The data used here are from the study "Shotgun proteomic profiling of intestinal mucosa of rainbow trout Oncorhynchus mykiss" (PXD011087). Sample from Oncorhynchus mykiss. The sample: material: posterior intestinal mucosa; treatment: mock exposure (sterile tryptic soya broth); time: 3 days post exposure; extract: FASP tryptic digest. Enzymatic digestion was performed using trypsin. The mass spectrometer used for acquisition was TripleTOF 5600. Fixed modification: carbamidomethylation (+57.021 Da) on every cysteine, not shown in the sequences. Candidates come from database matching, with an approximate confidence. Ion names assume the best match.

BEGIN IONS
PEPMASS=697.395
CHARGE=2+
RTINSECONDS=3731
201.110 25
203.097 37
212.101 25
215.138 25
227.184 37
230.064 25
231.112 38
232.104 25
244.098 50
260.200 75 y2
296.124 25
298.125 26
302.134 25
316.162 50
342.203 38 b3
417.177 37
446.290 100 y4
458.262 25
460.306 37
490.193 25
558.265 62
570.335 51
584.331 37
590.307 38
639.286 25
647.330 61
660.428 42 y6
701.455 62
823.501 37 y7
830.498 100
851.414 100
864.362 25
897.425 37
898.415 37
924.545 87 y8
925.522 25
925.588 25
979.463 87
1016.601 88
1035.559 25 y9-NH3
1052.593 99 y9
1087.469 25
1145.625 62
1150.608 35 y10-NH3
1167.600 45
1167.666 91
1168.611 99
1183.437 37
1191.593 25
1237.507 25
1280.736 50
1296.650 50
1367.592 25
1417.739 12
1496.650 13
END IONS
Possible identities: {"LLDQTYTLSVIK": 0.90}
Modifications: none | Formula: C64H108N14O20 | Calculated monoisotopic mass: 1392.7864 Da | Order taken from the database: L1-D3, T7-L8, S9-V10, I11-K12